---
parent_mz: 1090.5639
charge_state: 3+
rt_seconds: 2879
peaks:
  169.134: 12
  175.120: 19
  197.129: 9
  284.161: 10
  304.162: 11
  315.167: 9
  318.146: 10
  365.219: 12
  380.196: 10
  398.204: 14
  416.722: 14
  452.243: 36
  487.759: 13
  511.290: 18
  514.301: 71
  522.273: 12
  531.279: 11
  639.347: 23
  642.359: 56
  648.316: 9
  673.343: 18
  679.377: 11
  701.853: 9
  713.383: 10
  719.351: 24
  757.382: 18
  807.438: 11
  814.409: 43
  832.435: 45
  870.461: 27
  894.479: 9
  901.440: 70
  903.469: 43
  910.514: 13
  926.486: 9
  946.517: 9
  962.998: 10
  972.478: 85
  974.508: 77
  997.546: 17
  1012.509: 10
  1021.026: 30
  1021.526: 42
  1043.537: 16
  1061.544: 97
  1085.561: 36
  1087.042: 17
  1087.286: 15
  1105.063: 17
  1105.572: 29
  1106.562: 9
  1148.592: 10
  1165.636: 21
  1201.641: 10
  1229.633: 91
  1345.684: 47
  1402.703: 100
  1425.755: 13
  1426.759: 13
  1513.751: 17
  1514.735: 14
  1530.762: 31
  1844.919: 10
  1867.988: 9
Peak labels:
175.120 → y1
304.162 → y2
514.301 → y4
642.359 → y5
757.382 → y6
814.409 → y7
901.440 → y8
972.478 → y9
1085.561 → y10
1345.684 → y12
673.343 → y12(2+)
1402.703 → y13
701.853 → y13(2+)
1530.762 → y14
1844.919 → y17
1021.026 → y19(2+)
1105.063 → y21(2+)
1148.592 → y22(2+)
648.316 → b6
719.351 → b7
832.435 → b8
416.722 → b8(2+)
903.469 → b9
452.243 → b9(2+)
974.508 → b10
487.759 → b10(2+)
1061.544 → b11
531.279 → b11(2+)
1229.633 → b13
1425.755 → b15
713.383 → b15(2+)
870.461 → b18(2+)
1867.988 → b19
962.998 → b20(2+)
1012.509 → y19-17(2+)
910.514 → b10-64
997.546 → b11-64
1043.537 → b11-18
522.273 → b11-18(2+)
1165.636 → b13-64
946.517 → a10
1201.641 → a13
169.134 → internal-PV-28
197.129 → internal-PV
284.161 → internal-PVS
315.167 → internal-SNL
318.146 → internal-GPY
365.219 → internal-PAPV
398.204 → internal-PVSN
511.290 → internal-PVSNL
639.347 → internal-PVSNLQ
1021.526 → y19(2+) 13C
1105.572 → y21(2+) 13C
1426.759 → b15 13C
Possible peptides: {"RTM(+15.99)ATAALAASPAPVSNLQGPYLASGDQPLER": "99%"}
Modified residues: oxidation on M3; Theoretical neutral mass: 3268.6510 Da; Precursor error: +5.8 ppm; Bond coverage: 20 of 31; Protein match: Voltage-dependent L-type calcium channel subunit beta-1 (CACNB1, Q02641); Protein positions: 426-457; Species: Homo sapiens; Precursor neutral mass: 3268.670 Da

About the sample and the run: The biological source of the sample is Homo sapiens. Frag. method: HCD.